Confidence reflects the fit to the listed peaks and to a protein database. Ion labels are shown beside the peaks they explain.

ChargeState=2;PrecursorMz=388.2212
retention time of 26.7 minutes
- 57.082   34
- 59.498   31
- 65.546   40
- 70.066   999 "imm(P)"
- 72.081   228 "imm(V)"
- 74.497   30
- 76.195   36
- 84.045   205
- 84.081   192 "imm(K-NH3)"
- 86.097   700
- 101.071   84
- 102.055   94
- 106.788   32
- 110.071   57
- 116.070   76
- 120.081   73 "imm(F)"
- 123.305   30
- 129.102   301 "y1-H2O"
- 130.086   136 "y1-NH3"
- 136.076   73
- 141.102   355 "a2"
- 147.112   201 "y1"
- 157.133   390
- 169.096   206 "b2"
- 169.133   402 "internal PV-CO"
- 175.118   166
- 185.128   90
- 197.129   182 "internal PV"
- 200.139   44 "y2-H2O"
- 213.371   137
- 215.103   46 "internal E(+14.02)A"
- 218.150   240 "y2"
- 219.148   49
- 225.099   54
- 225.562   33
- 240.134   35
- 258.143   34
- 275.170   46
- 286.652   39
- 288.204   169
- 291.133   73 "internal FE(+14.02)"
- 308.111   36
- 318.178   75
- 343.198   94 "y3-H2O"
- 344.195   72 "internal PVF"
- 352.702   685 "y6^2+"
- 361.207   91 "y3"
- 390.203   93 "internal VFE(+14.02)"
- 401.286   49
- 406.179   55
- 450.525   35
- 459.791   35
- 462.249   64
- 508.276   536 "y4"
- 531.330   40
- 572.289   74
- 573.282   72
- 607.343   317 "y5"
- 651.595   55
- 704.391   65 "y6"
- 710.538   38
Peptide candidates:
1. APVFE(+14.02)AK | 90%
Modified residues: methylation on E5; Molecular formula: C37H58N8O10; Precursor error: +0.3 ppm; Share of listed intensity explained: 62%; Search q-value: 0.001

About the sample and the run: The sample comes from Maribacter sp. MAR_2009_72. The peptides come from proteins digested with trypsin. Instrument: Q Exactive HF; fragmentation: HCD.